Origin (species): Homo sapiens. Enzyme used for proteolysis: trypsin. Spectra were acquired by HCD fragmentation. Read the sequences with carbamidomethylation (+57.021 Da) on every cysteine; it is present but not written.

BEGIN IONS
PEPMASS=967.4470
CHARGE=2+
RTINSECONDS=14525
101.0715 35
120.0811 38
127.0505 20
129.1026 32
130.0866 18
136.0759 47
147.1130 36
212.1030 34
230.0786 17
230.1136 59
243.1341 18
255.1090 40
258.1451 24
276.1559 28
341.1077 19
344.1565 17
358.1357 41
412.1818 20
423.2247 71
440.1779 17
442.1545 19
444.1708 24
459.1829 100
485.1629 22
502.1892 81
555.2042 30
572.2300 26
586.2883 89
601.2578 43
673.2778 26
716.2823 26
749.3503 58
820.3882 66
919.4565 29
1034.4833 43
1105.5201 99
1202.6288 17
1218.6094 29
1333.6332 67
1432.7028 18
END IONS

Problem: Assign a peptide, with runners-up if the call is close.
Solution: (+43.01)-TQNDVDIADVAYYFEK - firm, 99%

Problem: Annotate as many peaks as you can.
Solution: 147.1130: y1, 276.1559: y2, 423.2247: y3, 586.2883: y4, 749.3503: y5, 820.3882: y6, 919.4565: y7, 1034.4833: y8, 1105.5201: y9, 1218.6094: y10, 1333.6332: y11, 1432.7028: y12, 502.1892: b4, 601.2578: b5, 716.2823: b6, 129.1026: y1-H2O, 130.0866: y1-NH3, 258.1451: y2-H2O, 255.1090: b2-H2O, 485.1629: b4-NH3, 230.0786: int. ND, 358.1357: int. QND, 444.1708: int. NDVD, 101.0715: Q immonium, 120.0811: F immonium, 136.0759: Y immonium

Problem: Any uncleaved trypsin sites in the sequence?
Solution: Zero.